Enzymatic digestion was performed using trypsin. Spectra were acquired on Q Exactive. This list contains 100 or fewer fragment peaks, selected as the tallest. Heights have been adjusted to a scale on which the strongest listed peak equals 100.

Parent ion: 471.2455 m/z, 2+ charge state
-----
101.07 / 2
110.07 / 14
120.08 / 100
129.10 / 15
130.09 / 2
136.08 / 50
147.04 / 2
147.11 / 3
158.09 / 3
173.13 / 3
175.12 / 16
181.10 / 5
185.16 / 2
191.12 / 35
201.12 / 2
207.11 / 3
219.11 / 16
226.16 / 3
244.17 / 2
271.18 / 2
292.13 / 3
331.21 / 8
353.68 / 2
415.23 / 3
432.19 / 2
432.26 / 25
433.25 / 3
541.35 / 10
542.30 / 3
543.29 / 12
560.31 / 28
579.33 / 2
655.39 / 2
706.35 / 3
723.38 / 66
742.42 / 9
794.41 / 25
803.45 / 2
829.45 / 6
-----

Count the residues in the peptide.
The peptide is 8 residues long.

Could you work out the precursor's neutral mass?
It comes to 940.476 Da, via (m/z − 1.00728) × 2.

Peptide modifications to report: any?
Negative.

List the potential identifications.
FAYQTGVR
Posterior probability: 0.99

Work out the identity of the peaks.
101.07: immonium Q
120.08: immonium F
136.08: immonium Y
158.09: y1-NH3
175.12: y1
191.12: a2
219.11: b2
292.13: internal-YQ
331.21: y3
353.68: y6-NH3++
415.23: y4-NH3
432.26: y4
542.30: y5-H2O
543.29: y5-NH3
560.31: y5
706.35: y6-NH3
723.38: y6
794.41: y7

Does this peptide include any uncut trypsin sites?
There are none.

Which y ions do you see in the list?
y1, y3, y4, y5, y6 and y7.